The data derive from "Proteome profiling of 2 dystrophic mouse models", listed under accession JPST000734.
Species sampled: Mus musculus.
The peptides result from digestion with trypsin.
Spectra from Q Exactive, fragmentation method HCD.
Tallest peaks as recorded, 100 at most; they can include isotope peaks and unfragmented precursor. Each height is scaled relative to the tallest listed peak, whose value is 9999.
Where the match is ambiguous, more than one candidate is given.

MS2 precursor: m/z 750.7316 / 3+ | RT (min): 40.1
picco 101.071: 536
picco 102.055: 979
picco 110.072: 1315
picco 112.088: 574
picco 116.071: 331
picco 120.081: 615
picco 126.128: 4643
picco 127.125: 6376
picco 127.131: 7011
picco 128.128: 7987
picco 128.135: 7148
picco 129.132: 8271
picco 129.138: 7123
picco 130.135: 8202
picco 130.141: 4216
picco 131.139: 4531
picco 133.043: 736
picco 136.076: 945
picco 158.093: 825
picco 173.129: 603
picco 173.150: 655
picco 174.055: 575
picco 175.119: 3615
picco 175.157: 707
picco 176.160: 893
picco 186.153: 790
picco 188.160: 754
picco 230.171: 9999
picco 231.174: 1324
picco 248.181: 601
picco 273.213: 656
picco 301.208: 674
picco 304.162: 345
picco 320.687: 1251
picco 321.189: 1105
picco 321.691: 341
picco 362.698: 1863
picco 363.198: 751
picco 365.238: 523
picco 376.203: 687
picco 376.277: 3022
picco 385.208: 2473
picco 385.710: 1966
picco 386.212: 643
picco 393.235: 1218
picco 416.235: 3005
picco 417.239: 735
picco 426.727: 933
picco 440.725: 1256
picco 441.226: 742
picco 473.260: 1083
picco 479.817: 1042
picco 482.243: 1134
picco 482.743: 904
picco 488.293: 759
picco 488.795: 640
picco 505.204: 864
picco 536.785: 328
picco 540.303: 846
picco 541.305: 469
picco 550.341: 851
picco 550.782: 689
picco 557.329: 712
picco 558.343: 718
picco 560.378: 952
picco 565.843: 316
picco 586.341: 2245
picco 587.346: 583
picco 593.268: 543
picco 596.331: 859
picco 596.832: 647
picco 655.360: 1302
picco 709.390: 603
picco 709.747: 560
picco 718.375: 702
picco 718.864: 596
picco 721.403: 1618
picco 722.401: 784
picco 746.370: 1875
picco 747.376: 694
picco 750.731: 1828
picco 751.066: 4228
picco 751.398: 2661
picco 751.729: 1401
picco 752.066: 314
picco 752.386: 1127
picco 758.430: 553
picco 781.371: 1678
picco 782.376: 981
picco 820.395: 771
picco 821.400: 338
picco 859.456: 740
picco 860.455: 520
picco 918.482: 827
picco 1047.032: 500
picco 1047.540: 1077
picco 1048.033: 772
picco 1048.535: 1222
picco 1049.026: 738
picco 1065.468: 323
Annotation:
  175.119 y1
  304.162 y2
  488.293 y6^2+
  596.331 y8^2+
  301.208 b1
  416.235 b2
  473.260 b3
  586.341 b4
  746.370 b5
  859.456 b6
  158.093 y1-NH3
  758.430 y4-NH3
  273.213 a1
  558.343 a4
  718.375 a5
  750.731 parent^3+
  102.055 immonium E
  112.088 immonium R-NH3
  133.043 immonium C(cam)
  230.171 cleaved tag
  126.128 tag reporter
  127.125 tag reporter
  127.131 tag reporter
  128.128 tag reporter
  128.135 tag reporter
  129.132 tag reporter
  129.138 tag reporter
  130.135 tag reporter
  130.141 tag reporter
  131.139 tag reporter
  231.174 cleaved tag iso1
  417.239 b2 iso1
  488.795 y6^2+ iso1
  587.346 b4 iso1
  596.832 y8^2+ iso1
  747.376 b5 iso1
  751.066 parent^3+ iso1
  751.398 parent^3+ iso2
  751.729 parent^3+ iso3
  860.455 b6 iso1
Match: (tmt)-ADGLC(cam)LAESETVNK(tmt)ER
Est. probability: 0.99
Mods: a TMT 6/10/11-plex tag on the N-terminus, carbamidomethylation on C5 and a TMT 6/10/11-plex tag on K14; Elemental formula: C88[13C]8H162N24[15N]2O33S; Monoisotopic mass: 2249.1727 Da; Mass error: +0.1 ppm; Cleavages seen: 10 of 15; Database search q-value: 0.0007